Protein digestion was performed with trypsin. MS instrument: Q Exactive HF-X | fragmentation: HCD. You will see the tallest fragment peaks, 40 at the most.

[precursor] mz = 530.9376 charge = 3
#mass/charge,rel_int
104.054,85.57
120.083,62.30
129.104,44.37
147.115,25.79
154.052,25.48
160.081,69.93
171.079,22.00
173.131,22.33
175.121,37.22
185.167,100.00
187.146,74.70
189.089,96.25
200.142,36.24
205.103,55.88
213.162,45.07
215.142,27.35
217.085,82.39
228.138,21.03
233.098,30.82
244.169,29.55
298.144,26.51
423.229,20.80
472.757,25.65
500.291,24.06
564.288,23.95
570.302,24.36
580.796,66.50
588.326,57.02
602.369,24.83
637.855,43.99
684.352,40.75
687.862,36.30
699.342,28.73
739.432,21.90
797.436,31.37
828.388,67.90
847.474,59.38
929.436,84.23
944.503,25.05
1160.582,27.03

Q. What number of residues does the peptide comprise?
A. A total of 13 residues.

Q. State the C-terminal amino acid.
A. Residue: arginine (R).

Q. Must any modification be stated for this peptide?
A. No, nothing to report.

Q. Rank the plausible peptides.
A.
#1 SETLSEFIDEHKR (almost certain)

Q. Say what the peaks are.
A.
175.12,y1
684.35,y5
797.44,y6
944.50,y7
472.76,y7^2
1160.58,y9
580.80,y9^2
687.86,y11^2
217.09,b2
189.09,a2
120.08,imm F
Further peaks fit a co-eluting peptide: MTEEFFEK [z=2] - y1 147.12, b2 233.10, y3 423.23, y4 570.30, y5 699.34, y6 828.39, y7 929.44